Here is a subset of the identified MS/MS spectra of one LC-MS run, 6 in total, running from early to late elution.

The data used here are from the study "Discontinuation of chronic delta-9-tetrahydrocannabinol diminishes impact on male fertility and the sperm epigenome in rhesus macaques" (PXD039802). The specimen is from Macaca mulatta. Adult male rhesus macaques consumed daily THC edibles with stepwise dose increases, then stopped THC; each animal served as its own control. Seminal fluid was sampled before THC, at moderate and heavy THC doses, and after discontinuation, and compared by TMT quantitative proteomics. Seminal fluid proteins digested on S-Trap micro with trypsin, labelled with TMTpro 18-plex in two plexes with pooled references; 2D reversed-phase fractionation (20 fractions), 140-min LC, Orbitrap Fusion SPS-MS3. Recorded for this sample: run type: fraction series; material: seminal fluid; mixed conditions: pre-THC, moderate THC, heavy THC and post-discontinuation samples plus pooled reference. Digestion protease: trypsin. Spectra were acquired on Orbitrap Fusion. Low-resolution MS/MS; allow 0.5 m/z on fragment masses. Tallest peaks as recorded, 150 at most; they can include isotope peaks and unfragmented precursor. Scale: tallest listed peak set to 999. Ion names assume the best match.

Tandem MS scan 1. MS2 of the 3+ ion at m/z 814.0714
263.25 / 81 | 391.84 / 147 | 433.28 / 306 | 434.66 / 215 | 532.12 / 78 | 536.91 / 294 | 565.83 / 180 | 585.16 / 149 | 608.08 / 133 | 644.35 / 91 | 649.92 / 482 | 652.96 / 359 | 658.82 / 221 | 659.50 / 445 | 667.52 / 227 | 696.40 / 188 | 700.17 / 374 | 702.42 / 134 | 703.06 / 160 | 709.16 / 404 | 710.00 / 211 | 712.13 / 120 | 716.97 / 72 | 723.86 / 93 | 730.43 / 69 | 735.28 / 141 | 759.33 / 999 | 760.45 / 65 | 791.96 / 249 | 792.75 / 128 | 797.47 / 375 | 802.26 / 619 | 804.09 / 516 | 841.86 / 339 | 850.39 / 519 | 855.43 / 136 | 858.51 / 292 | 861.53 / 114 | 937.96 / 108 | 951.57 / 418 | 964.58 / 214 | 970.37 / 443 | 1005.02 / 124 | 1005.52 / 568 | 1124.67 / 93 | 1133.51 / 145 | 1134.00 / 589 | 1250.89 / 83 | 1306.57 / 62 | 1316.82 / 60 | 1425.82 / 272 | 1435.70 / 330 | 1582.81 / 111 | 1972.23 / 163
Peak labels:
702.42 → y6
759.33 → y7
858.51 → y8
1005.52 → y9
1316.82 → y12
658.82 → y12^2
433.28 → b1
730.43 → b4
964.58 → b6
1435.70 → b10
1582.81 → b11
791.96 → b11^2
841.86 → b12^2
1134.00 → b18^2
649.92 → y12-H2O^2
652.96 → b9-H2O^2
1124.67 → b18-H2O^2 or b7
760.45 → y7 iso1
Top candidate: [+304.2071]-QPLSSM[+15.9949]C[+57.0215]PTIM[+15.9949]VGQDGQVR, probability 90%
Modified residues: a TMTpro tag on the N-terminus, oxidation on M6, carbamidomethylation on C7 and oxidation on M11
Precursor neutral mass: 2439.192 Da

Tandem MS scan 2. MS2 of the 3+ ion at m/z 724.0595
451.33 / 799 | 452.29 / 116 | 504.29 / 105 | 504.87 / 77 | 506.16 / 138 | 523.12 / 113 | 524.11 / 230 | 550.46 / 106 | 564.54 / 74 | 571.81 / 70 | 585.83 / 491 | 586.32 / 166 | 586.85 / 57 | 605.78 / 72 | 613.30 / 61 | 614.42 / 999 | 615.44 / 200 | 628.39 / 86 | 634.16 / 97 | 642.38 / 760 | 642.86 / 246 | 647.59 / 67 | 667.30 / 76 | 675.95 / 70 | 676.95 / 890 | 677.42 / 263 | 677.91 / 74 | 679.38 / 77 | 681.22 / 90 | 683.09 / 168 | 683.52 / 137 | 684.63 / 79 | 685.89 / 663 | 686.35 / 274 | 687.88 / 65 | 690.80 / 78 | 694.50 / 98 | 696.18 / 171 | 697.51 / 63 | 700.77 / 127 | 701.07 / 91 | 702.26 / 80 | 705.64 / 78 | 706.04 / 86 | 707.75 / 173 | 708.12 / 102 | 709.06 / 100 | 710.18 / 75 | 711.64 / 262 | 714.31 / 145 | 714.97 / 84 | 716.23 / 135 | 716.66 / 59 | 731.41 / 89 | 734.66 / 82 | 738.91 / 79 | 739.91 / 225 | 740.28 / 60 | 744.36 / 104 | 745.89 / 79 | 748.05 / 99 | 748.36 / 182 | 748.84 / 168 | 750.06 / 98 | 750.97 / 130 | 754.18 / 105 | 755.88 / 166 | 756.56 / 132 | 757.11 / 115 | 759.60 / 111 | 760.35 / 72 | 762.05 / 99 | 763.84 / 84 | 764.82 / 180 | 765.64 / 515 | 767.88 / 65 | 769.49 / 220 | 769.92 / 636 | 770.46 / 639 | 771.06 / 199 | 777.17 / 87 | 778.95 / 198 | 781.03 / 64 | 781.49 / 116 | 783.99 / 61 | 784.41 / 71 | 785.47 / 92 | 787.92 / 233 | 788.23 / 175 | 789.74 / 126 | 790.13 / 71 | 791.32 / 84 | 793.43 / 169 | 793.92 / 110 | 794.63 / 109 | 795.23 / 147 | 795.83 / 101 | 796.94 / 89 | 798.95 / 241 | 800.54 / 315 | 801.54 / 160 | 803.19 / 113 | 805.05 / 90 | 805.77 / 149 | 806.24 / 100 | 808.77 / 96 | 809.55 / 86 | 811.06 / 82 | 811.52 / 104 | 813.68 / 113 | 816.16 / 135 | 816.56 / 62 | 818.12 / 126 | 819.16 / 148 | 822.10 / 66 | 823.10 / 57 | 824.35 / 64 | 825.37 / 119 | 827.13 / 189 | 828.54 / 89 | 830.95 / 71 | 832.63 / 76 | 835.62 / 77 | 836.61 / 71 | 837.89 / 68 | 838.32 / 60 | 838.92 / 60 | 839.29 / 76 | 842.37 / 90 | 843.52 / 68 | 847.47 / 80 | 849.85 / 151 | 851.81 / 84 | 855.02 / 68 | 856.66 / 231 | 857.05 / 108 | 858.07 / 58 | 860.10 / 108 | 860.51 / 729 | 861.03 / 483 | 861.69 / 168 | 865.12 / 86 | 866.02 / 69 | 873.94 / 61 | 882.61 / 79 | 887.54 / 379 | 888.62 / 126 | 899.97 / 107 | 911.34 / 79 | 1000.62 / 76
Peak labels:
451.33 → y1
614.42 → y2
800.54 → y3
887.54 → y4
1000.62 → y5
585.83 → b7^2
642.38 → b8^2
685.89 → b9^2
860.51 → b11^2
452.29 → y1 iso1
615.44 → y2 iso1
801.54 → y3 iso1
888.62 → y4 iso1
Top candidate: [+304.2071]-SSHMFIYISWYK[+304.2071], probability 95%
Modified residues: a TMTpro tag on the N-terminus and a TMTpro tag on K12
Precursor neutral mass: 2169.157 Da

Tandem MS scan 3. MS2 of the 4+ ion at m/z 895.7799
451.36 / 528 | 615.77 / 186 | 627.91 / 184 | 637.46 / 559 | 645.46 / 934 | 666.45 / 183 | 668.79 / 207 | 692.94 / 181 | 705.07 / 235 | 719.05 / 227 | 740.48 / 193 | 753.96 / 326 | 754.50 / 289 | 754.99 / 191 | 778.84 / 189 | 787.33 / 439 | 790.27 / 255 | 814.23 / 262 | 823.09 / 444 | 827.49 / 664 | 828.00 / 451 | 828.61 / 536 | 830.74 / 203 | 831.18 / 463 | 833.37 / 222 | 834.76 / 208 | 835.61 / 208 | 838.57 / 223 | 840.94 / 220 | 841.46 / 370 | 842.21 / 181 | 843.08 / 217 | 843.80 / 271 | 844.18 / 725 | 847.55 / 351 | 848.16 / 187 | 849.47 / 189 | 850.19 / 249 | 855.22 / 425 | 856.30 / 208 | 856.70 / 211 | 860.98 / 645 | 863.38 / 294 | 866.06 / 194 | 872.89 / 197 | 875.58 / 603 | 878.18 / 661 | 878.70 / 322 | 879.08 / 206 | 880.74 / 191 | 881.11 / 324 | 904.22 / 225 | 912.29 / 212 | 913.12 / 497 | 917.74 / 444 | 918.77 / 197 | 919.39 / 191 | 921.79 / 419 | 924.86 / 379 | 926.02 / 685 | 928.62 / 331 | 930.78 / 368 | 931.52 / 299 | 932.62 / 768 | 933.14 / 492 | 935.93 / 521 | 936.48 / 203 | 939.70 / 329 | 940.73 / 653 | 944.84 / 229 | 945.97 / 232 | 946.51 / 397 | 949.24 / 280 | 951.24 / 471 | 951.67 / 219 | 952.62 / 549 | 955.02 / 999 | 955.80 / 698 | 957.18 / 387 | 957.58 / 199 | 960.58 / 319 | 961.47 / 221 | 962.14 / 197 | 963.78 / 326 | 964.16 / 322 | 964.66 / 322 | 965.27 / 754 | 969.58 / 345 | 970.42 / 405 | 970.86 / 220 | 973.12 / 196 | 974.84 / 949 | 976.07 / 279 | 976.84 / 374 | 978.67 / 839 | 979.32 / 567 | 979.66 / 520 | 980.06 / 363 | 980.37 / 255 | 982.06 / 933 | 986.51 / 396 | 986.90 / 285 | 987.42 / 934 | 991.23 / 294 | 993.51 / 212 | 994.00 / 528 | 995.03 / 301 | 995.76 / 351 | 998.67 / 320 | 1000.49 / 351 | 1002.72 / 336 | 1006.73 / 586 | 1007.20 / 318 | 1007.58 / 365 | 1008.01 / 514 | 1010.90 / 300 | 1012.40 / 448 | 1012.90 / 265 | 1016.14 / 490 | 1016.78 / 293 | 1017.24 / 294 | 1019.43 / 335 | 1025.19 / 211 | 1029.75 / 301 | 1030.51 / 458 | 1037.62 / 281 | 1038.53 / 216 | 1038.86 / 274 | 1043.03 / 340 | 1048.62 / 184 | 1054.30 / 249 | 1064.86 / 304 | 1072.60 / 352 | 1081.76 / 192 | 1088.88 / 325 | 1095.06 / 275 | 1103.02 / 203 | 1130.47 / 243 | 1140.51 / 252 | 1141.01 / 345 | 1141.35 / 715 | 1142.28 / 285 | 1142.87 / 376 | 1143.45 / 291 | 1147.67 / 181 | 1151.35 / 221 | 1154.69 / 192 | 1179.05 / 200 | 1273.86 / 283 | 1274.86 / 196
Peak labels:
451.36 → y1
645.46 → y3
1273.86 → y6
964.16 → y11^2
1037.62 → y12^2
1151.35 → y15^2
1029.75 → b6
753.96 → b11^2
827.49 → b12^2
1072.60 → b16^2
1274.86 → y6 iso1
Top candidate: [+304.2071]-IQIQNQIHGAVFPFVFYPVK[+304.2071]PPK[+304.2071], probability 99%
Modified residues: a TMTpro tag on the N-terminus, a TMTpro tag on K20 and a TMTpro tag on K23
Protein match: Vacuolar protein sorting 13 homolog A (VPS13A, A0A5F7ZZN0)
Location: 2894-2916
Precursor neutral mass: 3579.090 Da

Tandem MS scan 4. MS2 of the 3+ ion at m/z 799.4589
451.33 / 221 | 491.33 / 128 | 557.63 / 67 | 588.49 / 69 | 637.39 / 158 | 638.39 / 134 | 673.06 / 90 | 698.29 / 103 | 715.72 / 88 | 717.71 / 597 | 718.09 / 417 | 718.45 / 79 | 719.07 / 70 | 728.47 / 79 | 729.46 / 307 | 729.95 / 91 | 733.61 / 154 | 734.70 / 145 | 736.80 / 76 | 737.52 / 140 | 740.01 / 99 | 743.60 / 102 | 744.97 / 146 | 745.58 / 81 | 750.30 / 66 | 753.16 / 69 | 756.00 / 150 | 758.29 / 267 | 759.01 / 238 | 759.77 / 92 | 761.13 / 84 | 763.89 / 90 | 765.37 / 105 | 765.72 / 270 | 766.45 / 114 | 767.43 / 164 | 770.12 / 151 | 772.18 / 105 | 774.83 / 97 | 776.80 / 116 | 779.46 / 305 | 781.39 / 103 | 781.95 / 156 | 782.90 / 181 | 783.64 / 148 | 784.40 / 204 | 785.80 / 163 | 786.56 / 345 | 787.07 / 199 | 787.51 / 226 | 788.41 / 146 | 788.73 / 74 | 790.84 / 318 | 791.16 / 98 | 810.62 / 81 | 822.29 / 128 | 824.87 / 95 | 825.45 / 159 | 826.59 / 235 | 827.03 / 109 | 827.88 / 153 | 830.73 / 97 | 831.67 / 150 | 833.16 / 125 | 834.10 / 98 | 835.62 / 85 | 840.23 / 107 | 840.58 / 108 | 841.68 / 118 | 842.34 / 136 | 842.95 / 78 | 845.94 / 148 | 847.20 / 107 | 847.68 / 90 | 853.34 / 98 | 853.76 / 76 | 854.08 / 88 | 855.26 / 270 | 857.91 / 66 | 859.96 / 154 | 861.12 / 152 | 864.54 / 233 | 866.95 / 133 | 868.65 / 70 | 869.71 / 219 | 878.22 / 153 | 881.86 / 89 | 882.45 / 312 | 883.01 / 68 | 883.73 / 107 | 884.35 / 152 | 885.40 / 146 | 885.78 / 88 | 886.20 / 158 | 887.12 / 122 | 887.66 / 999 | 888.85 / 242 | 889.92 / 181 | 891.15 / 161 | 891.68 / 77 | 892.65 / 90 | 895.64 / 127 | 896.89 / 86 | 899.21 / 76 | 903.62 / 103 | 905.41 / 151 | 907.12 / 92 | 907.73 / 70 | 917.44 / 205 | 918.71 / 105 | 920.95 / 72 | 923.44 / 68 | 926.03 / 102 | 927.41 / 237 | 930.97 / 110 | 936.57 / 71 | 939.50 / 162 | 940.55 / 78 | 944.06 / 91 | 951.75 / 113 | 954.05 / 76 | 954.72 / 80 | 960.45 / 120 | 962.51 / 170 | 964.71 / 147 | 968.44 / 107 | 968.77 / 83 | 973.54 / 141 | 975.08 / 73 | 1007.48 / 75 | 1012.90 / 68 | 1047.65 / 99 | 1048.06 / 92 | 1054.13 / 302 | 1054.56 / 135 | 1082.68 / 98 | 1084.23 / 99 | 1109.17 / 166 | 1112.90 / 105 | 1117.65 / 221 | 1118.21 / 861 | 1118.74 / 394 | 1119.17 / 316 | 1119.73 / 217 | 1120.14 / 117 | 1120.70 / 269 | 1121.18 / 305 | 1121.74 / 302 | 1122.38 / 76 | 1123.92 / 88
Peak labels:
451.33 → y1
883.73 → y2
673.06 → y7^2
729.46 → y8^2
787.07 → y9^2
491.33 → b1
939.50 → b4
940.55 → b4 iso1
Top candidate: [+304.2071]-WFWDLATGTMK[+304.2071]K[+304.2071], probability 90%
Modified residues: a TMTpro tag on the N-terminus, a TMTpro tag on K11 and a TMTpro tag on K12
Precursor neutral mass: 2395.355 Da

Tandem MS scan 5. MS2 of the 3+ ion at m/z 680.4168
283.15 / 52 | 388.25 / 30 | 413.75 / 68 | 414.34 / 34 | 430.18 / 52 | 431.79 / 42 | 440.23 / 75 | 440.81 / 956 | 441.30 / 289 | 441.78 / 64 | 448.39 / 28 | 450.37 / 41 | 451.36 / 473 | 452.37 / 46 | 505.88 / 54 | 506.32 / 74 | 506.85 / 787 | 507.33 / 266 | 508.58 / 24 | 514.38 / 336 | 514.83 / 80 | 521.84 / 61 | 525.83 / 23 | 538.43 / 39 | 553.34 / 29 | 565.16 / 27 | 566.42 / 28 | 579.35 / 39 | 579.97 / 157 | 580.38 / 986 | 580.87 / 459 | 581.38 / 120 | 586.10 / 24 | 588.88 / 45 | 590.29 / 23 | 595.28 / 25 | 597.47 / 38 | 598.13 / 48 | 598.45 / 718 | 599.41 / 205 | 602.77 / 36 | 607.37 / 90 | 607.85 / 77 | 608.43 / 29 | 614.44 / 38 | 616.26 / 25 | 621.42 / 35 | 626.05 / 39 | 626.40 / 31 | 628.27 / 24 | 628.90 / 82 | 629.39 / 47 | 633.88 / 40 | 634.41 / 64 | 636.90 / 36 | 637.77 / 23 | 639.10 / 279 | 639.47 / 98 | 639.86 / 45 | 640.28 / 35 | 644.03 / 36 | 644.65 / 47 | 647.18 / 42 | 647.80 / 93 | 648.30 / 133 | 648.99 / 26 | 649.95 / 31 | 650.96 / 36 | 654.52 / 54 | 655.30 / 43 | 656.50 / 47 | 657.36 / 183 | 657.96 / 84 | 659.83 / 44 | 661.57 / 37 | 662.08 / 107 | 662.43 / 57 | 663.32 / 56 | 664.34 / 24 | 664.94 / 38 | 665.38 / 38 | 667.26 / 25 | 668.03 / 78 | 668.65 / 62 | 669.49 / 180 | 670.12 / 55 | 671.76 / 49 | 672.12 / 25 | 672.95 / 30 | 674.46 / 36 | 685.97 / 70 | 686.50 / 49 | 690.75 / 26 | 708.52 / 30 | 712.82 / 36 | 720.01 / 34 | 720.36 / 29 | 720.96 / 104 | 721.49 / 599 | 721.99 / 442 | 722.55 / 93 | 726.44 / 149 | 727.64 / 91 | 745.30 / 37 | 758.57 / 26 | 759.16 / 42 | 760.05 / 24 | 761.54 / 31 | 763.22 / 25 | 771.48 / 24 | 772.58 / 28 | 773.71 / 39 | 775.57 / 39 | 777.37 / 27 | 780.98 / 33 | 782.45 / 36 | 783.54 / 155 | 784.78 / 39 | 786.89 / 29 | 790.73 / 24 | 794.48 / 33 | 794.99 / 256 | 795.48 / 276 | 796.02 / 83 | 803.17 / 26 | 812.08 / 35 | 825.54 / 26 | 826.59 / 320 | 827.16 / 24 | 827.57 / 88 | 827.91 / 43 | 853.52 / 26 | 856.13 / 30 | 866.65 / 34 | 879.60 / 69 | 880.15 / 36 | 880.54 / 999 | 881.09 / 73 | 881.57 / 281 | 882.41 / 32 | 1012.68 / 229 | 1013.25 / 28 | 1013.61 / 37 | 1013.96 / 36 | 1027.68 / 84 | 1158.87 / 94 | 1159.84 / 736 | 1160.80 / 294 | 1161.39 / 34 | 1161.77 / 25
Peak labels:
451.36 → y1
598.45 → y2
669.49 → y3
726.44 → y4
783.54 → y5
880.54 → y6
440.81 → y6^2
1027.68 → y7
514.38 → y7^2
607.37 → y8^2
614.44 → b3
826.59 → b5
1012.68 → b6
506.85 → b6^2
1159.84 → b7
628.90 → b8^2
721.49 → b11^2
794.99 → b12^2
580.38 → b7^2 or y2-H2O
657.36 → b9^2 or y9^2
452.37 → y1 iso1
599.41 → y2 iso1
1160.80 → b7 iso1
Top candidate: [+304.2071]-LPVLVWFPGGAFK[+304.2071], probability 99%
Modified residues: a TMTpro tag on the N-terminus and a TMTpro tag on K13
Protein match: Carboxylic ester hydrolase (CES5A, F7AIM4)
Location: 166-178
Precursor neutral mass: 2038.229 Da

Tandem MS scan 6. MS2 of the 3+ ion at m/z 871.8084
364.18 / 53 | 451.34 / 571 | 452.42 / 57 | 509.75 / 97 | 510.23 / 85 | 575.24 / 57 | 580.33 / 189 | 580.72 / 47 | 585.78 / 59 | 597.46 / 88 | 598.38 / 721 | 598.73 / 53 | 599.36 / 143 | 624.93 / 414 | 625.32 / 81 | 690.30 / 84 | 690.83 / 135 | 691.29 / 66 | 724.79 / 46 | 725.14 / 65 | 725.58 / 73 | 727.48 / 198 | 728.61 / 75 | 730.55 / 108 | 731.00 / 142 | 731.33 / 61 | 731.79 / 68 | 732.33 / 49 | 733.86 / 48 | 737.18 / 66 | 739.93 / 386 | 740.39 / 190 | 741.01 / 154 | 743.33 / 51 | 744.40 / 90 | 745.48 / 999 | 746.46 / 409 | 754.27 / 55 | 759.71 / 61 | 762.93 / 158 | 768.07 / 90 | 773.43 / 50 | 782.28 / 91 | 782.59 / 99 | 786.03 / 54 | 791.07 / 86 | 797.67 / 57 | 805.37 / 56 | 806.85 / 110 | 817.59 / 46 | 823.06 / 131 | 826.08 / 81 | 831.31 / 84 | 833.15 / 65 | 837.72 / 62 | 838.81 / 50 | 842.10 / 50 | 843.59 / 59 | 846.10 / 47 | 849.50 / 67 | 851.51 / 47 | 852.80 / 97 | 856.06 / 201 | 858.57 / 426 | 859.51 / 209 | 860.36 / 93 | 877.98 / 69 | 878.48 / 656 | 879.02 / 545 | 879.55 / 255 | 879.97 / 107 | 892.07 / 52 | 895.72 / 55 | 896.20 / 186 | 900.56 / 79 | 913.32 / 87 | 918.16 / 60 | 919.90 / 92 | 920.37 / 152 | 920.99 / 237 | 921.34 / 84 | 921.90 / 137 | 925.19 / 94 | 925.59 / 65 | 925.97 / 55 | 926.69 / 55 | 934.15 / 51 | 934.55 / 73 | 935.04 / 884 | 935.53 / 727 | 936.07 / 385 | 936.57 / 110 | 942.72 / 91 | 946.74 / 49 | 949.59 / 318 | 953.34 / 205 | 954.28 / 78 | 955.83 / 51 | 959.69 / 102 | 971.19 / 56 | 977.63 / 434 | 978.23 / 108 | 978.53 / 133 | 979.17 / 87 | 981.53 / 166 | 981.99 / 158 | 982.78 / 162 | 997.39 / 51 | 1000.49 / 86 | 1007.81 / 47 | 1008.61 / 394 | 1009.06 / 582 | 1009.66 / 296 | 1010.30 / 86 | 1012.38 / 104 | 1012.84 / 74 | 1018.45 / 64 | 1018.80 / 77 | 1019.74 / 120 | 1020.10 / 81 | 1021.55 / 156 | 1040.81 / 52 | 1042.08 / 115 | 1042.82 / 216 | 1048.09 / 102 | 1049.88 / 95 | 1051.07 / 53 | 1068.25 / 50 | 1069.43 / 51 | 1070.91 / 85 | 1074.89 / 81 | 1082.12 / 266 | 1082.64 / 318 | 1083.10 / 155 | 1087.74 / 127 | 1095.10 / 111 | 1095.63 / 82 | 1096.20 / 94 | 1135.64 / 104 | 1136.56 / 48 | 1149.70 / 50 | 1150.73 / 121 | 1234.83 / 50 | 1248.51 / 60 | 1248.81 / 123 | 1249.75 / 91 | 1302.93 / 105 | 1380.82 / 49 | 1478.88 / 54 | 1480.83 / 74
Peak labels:
451.34 → y1
598.38 → y2
745.48 → y3
858.57 → y4
1021.55 → y5
1135.64 → y6
1234.83 → y7
1018.45 → b7
1149.70 → b8
1248.81 → b9
624.93 → b9^2
690.30 → b10^2
1478.88 → b11
739.93 → b11^2
878.48 → b13^2
935.04 → b14^2
1008.61 → b15^2
1082.12 → b16^2
727.48 → y3-H2O
452.42 → y1 iso1
728.61 → y3-H2O iso1
746.46 → y3 iso1
859.51 → y4 iso1
1136.56 → y6 iso1
1249.75 → b9 iso1
Top candidate: [+304.2071]-NLDSNAVMVMVNYIFFK[+304.2071], probability 90%
Modified residues: a TMTpro tag on the N-terminus and a TMTpro tag on K17
Precursor neutral mass: 2612.403 Da